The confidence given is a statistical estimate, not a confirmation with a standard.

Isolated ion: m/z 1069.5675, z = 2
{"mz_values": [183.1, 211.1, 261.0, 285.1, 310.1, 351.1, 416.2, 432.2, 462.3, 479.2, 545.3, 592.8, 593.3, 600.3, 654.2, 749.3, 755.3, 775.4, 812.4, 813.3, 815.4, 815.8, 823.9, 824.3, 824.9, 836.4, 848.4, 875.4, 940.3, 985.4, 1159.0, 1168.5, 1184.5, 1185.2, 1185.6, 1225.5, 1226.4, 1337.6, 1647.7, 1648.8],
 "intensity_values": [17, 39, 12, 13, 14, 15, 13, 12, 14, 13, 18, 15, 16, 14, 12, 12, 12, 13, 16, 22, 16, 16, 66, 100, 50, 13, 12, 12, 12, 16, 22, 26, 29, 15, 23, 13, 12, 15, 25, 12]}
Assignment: IPIPAPPDLGNLQGFEQGFK (strong)
PTMs: none
Molecular formula: C100H152N24O28
Theoretical neutral mass: 2137.1208 Da
Mass error: -0.2 ppm
Matched intensity: 33%
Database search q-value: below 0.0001
Species: Trichodesmium erythraeum
Order not fixed by the main ion series: I1-P2, I3-A5, P7-D8, L9-L12, F15-E16, G18-K20
Interpreted peaks: a2 (183.1); b2 (211.1); y3 (351.1); y4-17 (462.3); y4 (479.2); y6 (755.3); y14^2+ (775.4); y7 (812.4); y15^2+ (824.3); y8 (940.3); y12 (1337.6)

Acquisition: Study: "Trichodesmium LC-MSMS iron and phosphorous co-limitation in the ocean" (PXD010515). Origin (species): Trichodesmium erythraeum IMS101. The peptides result from digestion with trypsin. The mass spectrometer used for acquisition was Orbitrap Fusion. Fragment tolerance: 0.5 m/z.